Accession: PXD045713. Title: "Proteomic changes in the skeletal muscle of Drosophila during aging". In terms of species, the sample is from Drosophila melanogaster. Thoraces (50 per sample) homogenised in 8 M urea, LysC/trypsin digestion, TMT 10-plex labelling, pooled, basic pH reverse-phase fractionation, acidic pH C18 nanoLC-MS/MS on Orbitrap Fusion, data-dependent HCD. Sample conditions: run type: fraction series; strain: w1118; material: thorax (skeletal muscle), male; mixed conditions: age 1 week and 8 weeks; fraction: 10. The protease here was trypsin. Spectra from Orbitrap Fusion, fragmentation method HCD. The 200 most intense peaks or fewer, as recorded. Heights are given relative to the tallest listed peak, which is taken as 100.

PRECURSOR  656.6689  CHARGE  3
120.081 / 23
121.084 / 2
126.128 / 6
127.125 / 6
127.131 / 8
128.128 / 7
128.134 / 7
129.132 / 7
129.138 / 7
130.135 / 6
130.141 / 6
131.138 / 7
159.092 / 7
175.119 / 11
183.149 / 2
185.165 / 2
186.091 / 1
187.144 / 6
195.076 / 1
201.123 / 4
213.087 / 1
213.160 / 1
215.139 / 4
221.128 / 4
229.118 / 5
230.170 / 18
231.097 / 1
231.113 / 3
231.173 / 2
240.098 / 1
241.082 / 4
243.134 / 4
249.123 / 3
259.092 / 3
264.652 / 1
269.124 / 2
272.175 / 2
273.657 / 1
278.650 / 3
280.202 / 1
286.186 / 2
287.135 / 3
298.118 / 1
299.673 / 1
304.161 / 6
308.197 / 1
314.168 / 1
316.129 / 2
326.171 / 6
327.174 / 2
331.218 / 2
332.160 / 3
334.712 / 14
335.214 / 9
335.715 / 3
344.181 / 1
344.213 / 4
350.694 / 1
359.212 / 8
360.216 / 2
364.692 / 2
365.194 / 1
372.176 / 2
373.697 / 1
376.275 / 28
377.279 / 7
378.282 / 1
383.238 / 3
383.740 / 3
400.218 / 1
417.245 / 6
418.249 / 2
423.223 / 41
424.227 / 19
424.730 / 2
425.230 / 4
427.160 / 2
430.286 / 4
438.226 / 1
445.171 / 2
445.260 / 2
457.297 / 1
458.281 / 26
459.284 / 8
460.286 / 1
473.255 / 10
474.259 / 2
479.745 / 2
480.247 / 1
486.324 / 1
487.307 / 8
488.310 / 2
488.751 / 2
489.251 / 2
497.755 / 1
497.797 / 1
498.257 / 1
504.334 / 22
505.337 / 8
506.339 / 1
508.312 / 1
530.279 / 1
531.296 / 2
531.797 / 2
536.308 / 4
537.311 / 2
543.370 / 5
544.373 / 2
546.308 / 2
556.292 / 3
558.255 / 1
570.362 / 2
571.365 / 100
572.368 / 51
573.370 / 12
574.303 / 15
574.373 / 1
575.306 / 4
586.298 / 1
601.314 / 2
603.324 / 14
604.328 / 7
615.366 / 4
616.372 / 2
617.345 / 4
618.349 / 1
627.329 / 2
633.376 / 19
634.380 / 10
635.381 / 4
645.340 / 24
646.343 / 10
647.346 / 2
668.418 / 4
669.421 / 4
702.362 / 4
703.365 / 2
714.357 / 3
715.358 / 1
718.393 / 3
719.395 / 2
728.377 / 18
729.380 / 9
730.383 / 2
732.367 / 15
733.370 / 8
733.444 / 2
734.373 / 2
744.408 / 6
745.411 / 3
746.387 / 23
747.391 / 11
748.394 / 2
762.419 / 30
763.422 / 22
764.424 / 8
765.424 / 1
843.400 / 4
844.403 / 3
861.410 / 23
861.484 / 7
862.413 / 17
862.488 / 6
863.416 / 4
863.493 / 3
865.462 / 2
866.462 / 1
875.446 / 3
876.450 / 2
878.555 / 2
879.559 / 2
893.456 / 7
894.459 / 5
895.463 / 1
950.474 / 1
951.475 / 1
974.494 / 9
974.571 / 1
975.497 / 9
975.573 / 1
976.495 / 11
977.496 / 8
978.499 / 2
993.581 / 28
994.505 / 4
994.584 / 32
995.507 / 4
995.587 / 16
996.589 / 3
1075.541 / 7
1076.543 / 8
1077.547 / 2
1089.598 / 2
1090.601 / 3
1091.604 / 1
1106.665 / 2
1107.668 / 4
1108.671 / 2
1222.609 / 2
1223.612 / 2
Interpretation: [TMT6plex]-NETATFTLEEWIER, 0.99
Mods: a TMT 6/10/11-plex tag on the N-terminus; Chemical formula: C85[13C]4H135N20[15N]O29; Precursor mass error: +0.5 ppm; Share of listed intensity explained: 41%; Cleavages seen: 13 of 13; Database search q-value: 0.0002; From protein: Calpain-A (CalpA, Q11002); Species: Drosophila melanogaster; Residues whose order the peaks leave open: none
Fragment matches: 175.119 [y1], 304.161 [y2], 417.245 [y3], 603.324 [y4], 732.367 [y5], 861.410 [y6], 974.494 [y7], 1075.541 [y8], 1222.609 [y9], 344.213 [b1], 473.255 [b2], 574.303 [b3], 645.340 [b4], 746.387 [b5], 893.456 [b6], 994.505 [b7], 287.135 [y2-NH3], 400.218 [y3-NH3], 586.298 [y4-NH3], 714.357 [y5-H2O], 843.400 [y6-H2O], 556.292 [b3-H2O], 627.329 [b4-H2O], 728.377 [b5-H2O], 875.446 [b6-H2O], 976.495 [b7-H2O], 445.260 [a2], 546.308 [a3], 617.345 [a4], 718.393 [a5], 865.462 [a6], 326.171 [int TLE-H2O], 344.181 [int TLE], 372.176 [int LEE], 427.160 [int EEW-H2O], 445.171 [int EEW], 558.255 [int LEEW], 120.081 [immonium F], 159.092 [immonium W], 230.170 [cleaved tag], 126.128 [tag reporter], 127.125 [tag reporter], 127.131 [tag reporter], 128.128 [tag reporter], 128.134 [tag reporter], 129.132 [tag reporter], 129.138 [tag reporter], 130.135 [tag reporter], 130.141 [tag reporter], 131.138 [tag reporter], 121.084 [immonium F+i], 231.173 [cleaved tag+i], 327.174 [int TLE-H2O+i], 418.249 [y3+i], 474.259 [b2+i], 575.306 [b3+i], 604.328 [y4+i], 618.349 [a4+i], 646.343 [b4+i], 647.346 [b4+2i], 715.358 [y5-H2O+i], 719.395 [a5+i], 729.380 [b5-H2O+i], 730.383 [b5-H2O+2i], 733.370 [y5+i], 734.373 [y5+2i], 747.391 [b5+i], 748.394 [b5+2i], 844.403 [y6-H2O+i], 862.413 [y6+i], 863.416 [y6+2i], 866.462 [a6+i], 876.450 [b6-H2O+i], 894.459 [b6+i], 895.463 [b6+2i], 975.497 [y7+i], 977.496 [b7-H2O+i], 978.499 [b7-H2O+2i], 995.507 [b7+i], 1076.543 [y8+i], 1077.547 [y8+2i], 1223.612 [y9+i]